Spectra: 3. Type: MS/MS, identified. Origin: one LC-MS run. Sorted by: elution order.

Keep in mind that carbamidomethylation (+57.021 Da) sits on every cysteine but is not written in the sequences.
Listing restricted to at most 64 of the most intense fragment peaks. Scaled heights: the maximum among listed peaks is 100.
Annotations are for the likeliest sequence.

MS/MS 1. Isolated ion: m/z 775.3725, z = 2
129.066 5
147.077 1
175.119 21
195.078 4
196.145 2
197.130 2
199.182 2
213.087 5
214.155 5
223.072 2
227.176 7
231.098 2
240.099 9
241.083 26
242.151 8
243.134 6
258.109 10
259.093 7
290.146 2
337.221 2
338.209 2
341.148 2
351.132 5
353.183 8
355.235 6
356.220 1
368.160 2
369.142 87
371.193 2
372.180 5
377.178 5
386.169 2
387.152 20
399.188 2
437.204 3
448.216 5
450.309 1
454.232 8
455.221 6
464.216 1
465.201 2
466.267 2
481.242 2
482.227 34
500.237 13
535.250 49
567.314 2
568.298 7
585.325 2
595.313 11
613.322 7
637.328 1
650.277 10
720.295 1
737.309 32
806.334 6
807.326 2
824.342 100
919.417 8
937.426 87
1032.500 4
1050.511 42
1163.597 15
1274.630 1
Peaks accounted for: 175.119 (y1) | 290.146 (y2) | 377.178 (y3) | 448.216 (y4) | 535.250 (y5) | 650.277 (y6) | 737.309 (y7) | 824.342 (y8) | 937.426 (y9) | 1050.511 (y10) | 1163.597 (y11) | 259.093 (b2) | 387.152 (b3) | 500.237 (b4) | 613.322 (b5) | 806.334 (y8-H2O) | 919.417 (y9-H2O) | 1032.500 (y10-H2O) | 1274.630 (y12-NH3) | 637.328 (y12-H2O++) | 241.083 (b2-H2O) | 369.142 (b3-H2O) | 482.227 (b4-H2O) | 595.313 (b5-H2O) | 231.098 (a2) | 585.325 (a5) | 199.182 (int. LL-CO) | 214.155 (int. QL-CO) | 227.176 (int. LL) | 240.099 (int. EQ-H2O) | 242.151 (int. QL) | 258.109 (int. EQ) | 353.183 (int. EQL-H2O) | 355.235 (int. QLL) | 371.193 (int. EQL)
Top candidate: Q[Deamidated]EQLLLSSDSASDR
Match confidence: 90%
Alternative assignments: QEQ[Deamidated]LLLSSDSASDR - 10%
The peaks do not settle the modification site.
Precursor mass error: +2.4 ppm; Explained intensity: 88%

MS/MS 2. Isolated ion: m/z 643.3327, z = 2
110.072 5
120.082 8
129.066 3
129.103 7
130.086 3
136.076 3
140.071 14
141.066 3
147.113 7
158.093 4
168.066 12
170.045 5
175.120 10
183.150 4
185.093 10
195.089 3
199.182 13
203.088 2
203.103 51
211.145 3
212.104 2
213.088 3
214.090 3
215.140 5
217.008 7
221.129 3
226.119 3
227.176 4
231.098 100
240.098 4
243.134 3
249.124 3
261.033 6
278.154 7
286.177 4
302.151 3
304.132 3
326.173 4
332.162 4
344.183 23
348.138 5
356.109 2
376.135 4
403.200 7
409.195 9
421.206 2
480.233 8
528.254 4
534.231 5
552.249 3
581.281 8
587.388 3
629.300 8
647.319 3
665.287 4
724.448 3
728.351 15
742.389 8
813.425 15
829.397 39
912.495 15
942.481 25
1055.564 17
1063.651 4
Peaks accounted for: 147.113 (y1) | 278.154 (y2) | 409.195 (y3) | 480.233 (y4) | 581.281 (y5) | 728.351 (y6) | 829.397 (y7) | 942.481 (y8) | 1055.564 (y9) | 231.098 (b2) | 344.183 (b3) | 129.103 (y1-H2O) | 130.086 (y1-NH3) | 213.088 (b2-H2O) | 326.173 (b3-H2O) | 203.103 (a2) | 199.182 (int. II-CO) | 215.140 (int. IT) | 221.129 (int. TF-CO) | 227.176 (int. II) | 243.134 (int. EI) | 249.124 (int. TF) | 304.132 (int. TAM) | 421.206 (int. TFTA) | 120.082 (imm(F))
Top candidate: TEIITFTAMMK
Match confidence: 99%
Alternative assignments: none
Precursor mass error: +3.9 ppm; Explained intensity: 64%

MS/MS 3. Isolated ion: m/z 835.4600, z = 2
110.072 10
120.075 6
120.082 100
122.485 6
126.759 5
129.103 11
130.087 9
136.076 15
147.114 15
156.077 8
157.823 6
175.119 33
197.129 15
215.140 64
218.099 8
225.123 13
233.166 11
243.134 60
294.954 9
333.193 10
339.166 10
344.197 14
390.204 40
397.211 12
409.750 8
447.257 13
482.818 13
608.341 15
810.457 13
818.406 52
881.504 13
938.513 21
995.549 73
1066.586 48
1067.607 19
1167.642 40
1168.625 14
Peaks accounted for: 147.114 (y1) | 333.193 (y2) | 810.457 (y7) | 881.504 (y8) | 938.513 (y9) | 995.549 (y10) | 1066.586 (y11) | 1167.642 (y12) | 243.134 (b2) | 390.204 (b3) | 129.103 (y1-H2O) | 130.087 (y1-NH3) | 225.123 (b2-H2O) | 215.140 (a2) | 110.072 (imm(H)) | 120.082 (imm(F))
Top candidate: ELFLTAGGAGGLHLWK
Match confidence: 99%
Alternative assignments: none
Precursor mass error: +4.0 ppm; Explained intensity: 65%

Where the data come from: Sample: Homo sapiens. Protease used: trypsin. Fragmentation was done with HCD.